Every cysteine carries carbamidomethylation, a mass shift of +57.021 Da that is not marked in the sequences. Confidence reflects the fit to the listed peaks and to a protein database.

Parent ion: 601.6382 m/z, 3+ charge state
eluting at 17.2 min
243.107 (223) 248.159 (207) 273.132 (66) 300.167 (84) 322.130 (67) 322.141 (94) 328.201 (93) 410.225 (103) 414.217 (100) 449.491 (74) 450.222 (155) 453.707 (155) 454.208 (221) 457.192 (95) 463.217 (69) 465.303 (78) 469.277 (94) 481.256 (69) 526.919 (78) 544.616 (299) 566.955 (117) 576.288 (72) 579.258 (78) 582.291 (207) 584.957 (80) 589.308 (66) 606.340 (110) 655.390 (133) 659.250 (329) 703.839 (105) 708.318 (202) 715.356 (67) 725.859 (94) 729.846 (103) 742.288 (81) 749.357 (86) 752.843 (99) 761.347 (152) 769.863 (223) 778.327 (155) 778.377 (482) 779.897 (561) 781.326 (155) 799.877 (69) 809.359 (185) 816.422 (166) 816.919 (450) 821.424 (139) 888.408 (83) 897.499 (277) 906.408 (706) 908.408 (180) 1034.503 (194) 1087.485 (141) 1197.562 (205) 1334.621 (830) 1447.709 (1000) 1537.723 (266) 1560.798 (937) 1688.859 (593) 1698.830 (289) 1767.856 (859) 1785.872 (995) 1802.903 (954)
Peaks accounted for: 243.107 [b3], 248.159 [y2], 414.217 [internal IHY], 450.222 [y4], 453.707 [y8 2+], 457.192 [internal PTEE], 469.277 [b5], 544.616 [y14 3+], 579.258 [y5], 589.308 [b6-NH3], 606.340 [b6], 659.250 [internal PTEESD], 708.318 [y6], 715.356 [y12-H2O 2+], 769.863 [b14-NH3 2+], 778.377 [b14 2+], 809.359 [y7], 816.422 [y14 2+], 888.408 [y8-H2O], 897.499 [b8], 906.408 [y8], 1034.503 [y9], 1197.562 [y10], 1334.621 [y11], 1447.709 [y12], 1537.723 [b14-H2O], 1560.798 [y13], 1688.859 [y15], 1802.903 [precursor]
Potential peptides:
1. NGAIIHYKPTEESDTK (99%)
Mods: none; Chemical formula: C78H123N21O28; Theoretical neutral mass: 1801.8846 Da; Bond coverage: 13 of 15; Protein match: Uncharacterized protein (EDS130_LOCUS34166, A0A813ZUP5); Protein positions: 379-394; Measured neutral mass: 1801.893 Da; Order not shown by the fragments: S13-D14, T15-K16

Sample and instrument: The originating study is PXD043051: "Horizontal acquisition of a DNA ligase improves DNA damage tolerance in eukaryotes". The sample was taken from Adineta vaga. Experimental condition: material: whole animal soluble protein extract. Cleavage enzyme: trypsin. Spectra from timsTOF Pro.